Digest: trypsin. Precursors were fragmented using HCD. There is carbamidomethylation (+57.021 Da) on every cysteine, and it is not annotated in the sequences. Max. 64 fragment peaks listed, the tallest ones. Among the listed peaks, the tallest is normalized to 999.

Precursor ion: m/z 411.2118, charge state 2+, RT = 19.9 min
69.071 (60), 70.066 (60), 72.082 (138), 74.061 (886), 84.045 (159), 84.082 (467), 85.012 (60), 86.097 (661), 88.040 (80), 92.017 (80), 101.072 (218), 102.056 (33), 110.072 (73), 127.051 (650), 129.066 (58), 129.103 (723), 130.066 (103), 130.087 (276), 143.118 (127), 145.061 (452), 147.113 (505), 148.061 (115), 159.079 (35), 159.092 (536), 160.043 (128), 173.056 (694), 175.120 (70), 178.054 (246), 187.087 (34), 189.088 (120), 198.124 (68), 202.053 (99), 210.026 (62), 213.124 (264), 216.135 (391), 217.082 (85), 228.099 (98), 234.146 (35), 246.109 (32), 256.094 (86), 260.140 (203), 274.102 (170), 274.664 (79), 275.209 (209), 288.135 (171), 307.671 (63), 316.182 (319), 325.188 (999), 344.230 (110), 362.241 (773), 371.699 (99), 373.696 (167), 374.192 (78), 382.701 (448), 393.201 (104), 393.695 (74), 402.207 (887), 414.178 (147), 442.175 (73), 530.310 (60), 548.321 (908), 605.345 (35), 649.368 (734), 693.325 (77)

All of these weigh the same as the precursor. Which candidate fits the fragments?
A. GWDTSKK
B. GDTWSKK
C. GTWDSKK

Option B, GDTWSKK. For the b and y ions, the match counts are 4 for A, 10 for B and 5 for C.

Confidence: 99%
Identified fragments:
147.113 y1
275.209 y2
362.241 y3
548.321 y4
274.664 y4++
649.368 y5
325.188 y5++
382.701 y6++
173.056 b2
274.102 b3
129.103 y1-H2O
130.087 y1-NH3
344.230 y3-H2O
530.310 y4-H2O
316.182 y5-H2O++
373.696 y6-H2O++
374.192 y6-NH3++
256.094 b3-H2O
442.175 b4-H2O
145.061 a2
246.109 a3
402.207 precursor-H2O++
189.088 int DT-CO
198.124 int SK-H2O
216.135 int SK
217.082 int DT
260.140 int TW-CO
288.135 int TW
74.061 imm. T
84.082 imm. K-NH3
88.040 imm. D
159.092 imm. W